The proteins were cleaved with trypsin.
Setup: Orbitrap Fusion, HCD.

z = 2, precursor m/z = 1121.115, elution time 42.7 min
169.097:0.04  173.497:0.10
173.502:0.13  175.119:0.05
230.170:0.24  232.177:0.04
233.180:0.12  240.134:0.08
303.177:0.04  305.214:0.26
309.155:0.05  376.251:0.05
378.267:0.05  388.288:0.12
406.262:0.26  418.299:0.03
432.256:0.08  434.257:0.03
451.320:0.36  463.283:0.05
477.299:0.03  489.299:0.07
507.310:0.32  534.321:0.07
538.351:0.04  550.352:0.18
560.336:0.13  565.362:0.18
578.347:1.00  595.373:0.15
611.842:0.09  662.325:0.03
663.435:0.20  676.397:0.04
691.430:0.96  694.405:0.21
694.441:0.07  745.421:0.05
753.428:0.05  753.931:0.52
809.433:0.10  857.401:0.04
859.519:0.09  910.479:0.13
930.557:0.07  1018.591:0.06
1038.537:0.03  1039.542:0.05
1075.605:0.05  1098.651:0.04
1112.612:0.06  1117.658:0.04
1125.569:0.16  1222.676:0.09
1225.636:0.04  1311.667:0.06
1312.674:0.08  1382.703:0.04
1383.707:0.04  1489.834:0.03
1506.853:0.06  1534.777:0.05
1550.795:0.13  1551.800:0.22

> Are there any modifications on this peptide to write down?
Yes, a TMTpro tag on the N-terminus and a TMTpro tag on K16.

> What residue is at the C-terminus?
Lysine (K).

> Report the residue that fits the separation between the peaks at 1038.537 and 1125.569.
A difference of 87.032 is observed; it matches serine (S), residue mass 87.032.

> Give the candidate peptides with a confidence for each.
[+304.2071]-TTALPAASVSQTDENK[+304.2071] (confidence 0.99)

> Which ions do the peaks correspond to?
578.35 is b3, 691.43 is b4, 451.32 is y1, 507.31 is b2, 406.26 is b1, 305.21 is whole tag, 1551.80 is y12 isotope, 694.41 is y3, 663.44 is a4, 565.36 is y2, 550.35 is a3, 1125.57 is y7, 910.48 is y5, 560.34 is b3-H2O, 1550.80 is y12, 809.43 is y4, 859.52 is b6, 1312.67 is y9 isotope, 240.13 is internal-PAA, 930.56 is b7, 489.30 is b2-H2O, 1311.67 is y9, 378.27 is a1, 1383.71 is y10 isotope, 1382.70 is y10, 1098.65 is b9-H2O, 676.40 is y3-H2O, 169.10 is internal-PA, 1038.54 is y6

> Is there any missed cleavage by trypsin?
Zero.

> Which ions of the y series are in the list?
y1, y2, y3, y4, y5, y6, y7, y9, y10 and y12.

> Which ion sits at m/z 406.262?
The ion b1 accounts for m/z 406.262: the first residue (T), charge 1+.